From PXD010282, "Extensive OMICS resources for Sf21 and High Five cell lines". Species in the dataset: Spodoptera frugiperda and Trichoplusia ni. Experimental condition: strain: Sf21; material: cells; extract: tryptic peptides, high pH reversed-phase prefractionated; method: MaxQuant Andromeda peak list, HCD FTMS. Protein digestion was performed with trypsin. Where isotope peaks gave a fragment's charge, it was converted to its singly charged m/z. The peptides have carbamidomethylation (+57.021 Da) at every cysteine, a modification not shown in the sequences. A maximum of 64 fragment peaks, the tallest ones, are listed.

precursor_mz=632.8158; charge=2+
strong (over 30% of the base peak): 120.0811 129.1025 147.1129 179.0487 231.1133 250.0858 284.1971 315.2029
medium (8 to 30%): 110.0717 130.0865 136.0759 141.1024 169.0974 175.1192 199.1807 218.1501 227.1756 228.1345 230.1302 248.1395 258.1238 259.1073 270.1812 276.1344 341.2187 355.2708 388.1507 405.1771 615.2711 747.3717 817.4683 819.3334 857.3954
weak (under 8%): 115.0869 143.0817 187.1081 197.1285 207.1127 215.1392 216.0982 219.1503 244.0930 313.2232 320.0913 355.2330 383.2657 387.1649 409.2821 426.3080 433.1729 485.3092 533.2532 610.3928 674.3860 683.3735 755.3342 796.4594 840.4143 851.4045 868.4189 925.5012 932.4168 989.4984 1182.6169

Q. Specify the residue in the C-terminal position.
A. K (lysine).

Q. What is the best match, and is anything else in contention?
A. QFEIDM(+15.99)GIPAK
Confidence in the match: high

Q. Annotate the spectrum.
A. 120.0811 = F immonium | 129.1025 = y1-H2O | 130.0865 = y1-NH3 | 147.1129 = y1 | 218.1501 = y2 | 248.1395 = a2 | 258.1238 = b2-H2O | 259.1073 = b2-NH3 | 276.1344 = b2 | 315.2029 = y3 | 320.0913 = internal DM(+15.99)G | 387.1649 = b3-H2O | 388.1507 = b3-NH3 | 405.1771 = b3 | 433.1729 = internal IDM(+15.99)G | 485.3092 = y5 | 683.3735 = y7-CH4SO | 747.3717 = y7 | 796.4594 = y8-CH4SO | 819.3334 = b7-H2O | 925.5012 = y9-CH4SO | 932.4168 = b8-H2O | 989.4984 = y9

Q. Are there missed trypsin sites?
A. Zero.